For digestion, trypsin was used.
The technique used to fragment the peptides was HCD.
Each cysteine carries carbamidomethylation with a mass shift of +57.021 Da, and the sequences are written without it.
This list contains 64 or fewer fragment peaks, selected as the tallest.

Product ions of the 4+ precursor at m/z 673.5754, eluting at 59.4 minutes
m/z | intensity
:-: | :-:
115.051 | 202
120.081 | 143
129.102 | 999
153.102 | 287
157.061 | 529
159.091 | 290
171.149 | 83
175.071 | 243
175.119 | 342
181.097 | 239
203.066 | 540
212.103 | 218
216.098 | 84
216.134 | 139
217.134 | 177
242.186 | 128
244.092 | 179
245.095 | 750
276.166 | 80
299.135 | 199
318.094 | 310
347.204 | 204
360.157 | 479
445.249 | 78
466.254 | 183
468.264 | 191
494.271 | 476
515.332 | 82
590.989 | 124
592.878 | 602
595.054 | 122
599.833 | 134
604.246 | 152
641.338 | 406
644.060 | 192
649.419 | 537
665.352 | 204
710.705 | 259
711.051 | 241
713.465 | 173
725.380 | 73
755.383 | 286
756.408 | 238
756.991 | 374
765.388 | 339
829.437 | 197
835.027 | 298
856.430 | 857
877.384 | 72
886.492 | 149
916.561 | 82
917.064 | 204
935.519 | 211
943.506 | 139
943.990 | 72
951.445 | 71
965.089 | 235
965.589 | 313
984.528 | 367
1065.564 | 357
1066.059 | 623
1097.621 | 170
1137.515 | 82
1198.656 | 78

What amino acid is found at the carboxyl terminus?
Arginine [R].

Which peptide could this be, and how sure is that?
1. SDDPM[Oxidation]PFDIKAEMTLKTNFFATR (confidence 0.99)

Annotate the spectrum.
856.430 y7, 1066.059 y18++ M+1, 203.066 b2, 360.157 internal PFD, 494.271 y4, 641.338 y5, 984.528 y8, 1065.564 y18++, 175.119 y1, 765.388 y13++, 318.094 b3, 755.383 y6, 710.705 y18+++, 175.071 a2, 665.352 y11++, 347.204 y3, 829.437 y14++, 1097.621 y9, 604.246 internal PM[Oxidation]PFD, 120.081 immonium F, 943.506 y16++, 599.833 y10++, 590.989 y15+++, 276.166 y2, 1198.656 y10

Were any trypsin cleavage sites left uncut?
The chain stayed uncut after K10 and K16, which makes 2.

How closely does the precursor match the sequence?
The calculated m/z comes out at 673.5753, for an error of +0.2 ppm.

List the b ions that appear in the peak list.
b2 and b3.